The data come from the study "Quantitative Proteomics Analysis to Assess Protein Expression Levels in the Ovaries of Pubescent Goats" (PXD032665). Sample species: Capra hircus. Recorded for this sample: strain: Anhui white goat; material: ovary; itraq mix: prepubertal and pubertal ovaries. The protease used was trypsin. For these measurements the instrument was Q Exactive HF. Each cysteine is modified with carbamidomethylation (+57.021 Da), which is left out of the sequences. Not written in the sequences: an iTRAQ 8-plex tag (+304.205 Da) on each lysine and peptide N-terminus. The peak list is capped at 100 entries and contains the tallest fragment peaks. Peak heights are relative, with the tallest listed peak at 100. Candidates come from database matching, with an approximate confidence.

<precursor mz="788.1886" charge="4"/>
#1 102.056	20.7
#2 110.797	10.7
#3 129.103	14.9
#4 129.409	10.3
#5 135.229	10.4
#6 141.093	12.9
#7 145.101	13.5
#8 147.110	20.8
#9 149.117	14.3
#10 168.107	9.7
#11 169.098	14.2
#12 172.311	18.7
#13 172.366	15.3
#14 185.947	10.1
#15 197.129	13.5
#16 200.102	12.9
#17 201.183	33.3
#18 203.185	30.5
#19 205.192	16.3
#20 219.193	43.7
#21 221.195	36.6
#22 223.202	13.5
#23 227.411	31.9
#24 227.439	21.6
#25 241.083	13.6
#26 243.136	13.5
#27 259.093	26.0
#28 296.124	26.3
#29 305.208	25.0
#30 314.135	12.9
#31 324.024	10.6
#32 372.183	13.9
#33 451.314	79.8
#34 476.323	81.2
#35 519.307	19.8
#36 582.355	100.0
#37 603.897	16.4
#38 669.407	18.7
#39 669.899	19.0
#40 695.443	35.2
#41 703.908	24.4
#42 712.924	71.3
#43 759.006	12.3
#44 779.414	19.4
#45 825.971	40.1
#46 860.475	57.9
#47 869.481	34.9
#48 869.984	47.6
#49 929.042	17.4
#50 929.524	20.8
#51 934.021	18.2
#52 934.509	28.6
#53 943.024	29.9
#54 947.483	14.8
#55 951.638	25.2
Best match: TLKPGTMSPESFLEEAQIMK - secure, 99%
Chemical formula: C119[13C]21H233N32[15N]3O41S2 | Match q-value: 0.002
Peak annotations:
m/z 102.056: imm E
m/z 200.102: AQ internal
m/z 241.083: EE-H2O internal
m/z 243.136: LE internal
m/z 259.093: EE internal
m/z 296.124: SPE-H2O internal
m/z 314.135: SPE internal
m/z 451.314: y1
m/z 476.323: b3^2
m/z 582.355: y2
m/z 603.897: b6^2
m/z 669.407: b7^2
m/z 695.443: y3
m/z 703.908: b8-H2O^2
m/z 712.924: b8^2
m/z 825.971: b10^2
m/z 860.475: b11-H2O^2
m/z 869.481: b11^2
m/z 869.984: b11^2 M+1
m/z 934.021: b12-H2O^2
m/z 934.509: b12-NH3^2
m/z 943.024: b12^2
m/z 951.638: b3